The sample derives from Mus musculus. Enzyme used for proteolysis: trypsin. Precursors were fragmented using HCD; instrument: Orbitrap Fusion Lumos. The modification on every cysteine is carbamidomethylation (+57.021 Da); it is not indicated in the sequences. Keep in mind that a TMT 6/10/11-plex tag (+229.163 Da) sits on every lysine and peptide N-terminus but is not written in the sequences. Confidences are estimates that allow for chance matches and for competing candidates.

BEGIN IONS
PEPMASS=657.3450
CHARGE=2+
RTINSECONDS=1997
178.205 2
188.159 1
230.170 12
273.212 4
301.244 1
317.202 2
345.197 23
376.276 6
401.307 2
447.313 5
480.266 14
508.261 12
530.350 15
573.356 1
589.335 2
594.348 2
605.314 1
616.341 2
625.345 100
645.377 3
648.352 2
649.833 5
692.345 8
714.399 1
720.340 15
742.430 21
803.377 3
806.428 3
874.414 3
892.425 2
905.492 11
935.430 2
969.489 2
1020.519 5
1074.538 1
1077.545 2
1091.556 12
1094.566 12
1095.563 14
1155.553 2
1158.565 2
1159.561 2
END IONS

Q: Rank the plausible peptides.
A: DYPDM[Oxidation]AK
Estimated confidence: 0.99

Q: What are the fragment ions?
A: cleaved tag (230.170), a1 (317.202), b1 (345.197), y1 (376.276), y2 (447.313), a2 (480.266), b2 (508.261), y3-CH4SO (530.350), y3 (594.348), b3 (605.314), p-CH4SO^2 (625.345), y4-CH4SO (645.377), y4-NH3 (692.345), b4 (720.340), y5-CH4SO (742.430), b5-CH4SO (803.377), y5 (806.428), b6-CH4SO (874.414), y6-CH4SO (905.492), y6 (969.489)

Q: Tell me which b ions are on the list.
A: b1, b2, b3 and b4.

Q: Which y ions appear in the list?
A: y1, y2, y3, y5 and y6.